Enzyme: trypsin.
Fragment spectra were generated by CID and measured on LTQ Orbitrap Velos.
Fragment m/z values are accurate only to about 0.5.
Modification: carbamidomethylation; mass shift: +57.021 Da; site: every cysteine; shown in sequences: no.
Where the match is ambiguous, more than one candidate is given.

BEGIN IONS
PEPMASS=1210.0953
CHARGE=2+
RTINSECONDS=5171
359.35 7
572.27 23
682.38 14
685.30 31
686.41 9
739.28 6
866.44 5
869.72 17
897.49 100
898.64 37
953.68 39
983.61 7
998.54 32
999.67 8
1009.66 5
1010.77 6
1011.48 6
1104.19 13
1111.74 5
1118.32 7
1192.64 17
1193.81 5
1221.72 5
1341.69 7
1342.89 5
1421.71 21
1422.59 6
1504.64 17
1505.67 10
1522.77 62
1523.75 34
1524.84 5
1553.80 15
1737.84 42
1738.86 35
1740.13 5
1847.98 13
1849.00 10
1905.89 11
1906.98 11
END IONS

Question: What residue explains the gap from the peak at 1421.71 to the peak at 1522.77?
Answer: That is a gap of 101.06, so it matches threonine (T) (residue mass 101.05).

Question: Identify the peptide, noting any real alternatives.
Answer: VLWDPAPSPDETLTPDLPDANR (firm)

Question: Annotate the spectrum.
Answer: 572.27: y5, 682.38: b6, 685.30: y6, 686.41: y6 iso1, 866.44: b8, 869.72: y16++, 897.49: y8, 898.64: y8 iso1, 953.68: y18++, 998.54: y9, 999.67: y9 iso1, 1104.19: y20++, 1111.74: y10, 1341.69: y12, 1342.89: y12 iso1, 1421.71: b13, 1422.59: b13 iso1, 1504.64: b14-H2O, 1505.67: b14-H2O iso1, 1522.77: b14, 1523.75: b14 iso1, 1553.80: y14, 1737.84: y16, 1738.86: y16 iso1, 1847.98: b17, 1849.00: b17 iso1, 1905.89: y18, 1906.98: y18 iso1

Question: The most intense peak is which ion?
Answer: The peak at m/z 897.49 comes from y8, that is, the last 8 residues (PDLPDANR), charge 1+.

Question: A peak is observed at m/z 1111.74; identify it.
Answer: m/z 1111.74 represents y10, namely the last 10 residues (LTPDLPDANR), charge 1+.